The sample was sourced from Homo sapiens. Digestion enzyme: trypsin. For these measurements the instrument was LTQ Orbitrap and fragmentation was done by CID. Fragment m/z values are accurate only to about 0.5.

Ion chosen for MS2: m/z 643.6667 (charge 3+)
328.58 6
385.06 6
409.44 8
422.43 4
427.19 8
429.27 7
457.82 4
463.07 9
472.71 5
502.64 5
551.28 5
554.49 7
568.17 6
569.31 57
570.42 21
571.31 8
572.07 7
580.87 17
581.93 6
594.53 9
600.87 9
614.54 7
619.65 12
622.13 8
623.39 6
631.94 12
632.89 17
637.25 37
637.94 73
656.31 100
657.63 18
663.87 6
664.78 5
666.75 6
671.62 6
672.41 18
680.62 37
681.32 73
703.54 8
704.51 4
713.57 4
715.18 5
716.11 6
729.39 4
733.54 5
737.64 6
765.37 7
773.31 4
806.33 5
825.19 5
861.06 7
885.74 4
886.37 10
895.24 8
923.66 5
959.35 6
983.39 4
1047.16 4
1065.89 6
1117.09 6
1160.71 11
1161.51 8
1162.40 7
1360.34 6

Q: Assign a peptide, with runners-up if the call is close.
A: [+229.1629]-AWLDEDSNLSPSPLR
Estimated confidence: 99%

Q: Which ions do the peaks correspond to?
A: 569.31 [y5]; 570.42 [y5 13C]; 580.87 [b8 2+]; 637.25 [b9 2+]; 656.31 [y6]; 681.32 [b10 2+]; 729.39 [b11 2+]; 1160.71 [b8]; 1161.51 [b8 13C]

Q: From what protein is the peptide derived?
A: INO80 complex subunit B (INO80B, Q9C086), residues 121 to 135.

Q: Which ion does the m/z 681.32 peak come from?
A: m/z 681.32 is b10 2+: the first 10 residues (AWLDEDSNLS), charge 2+.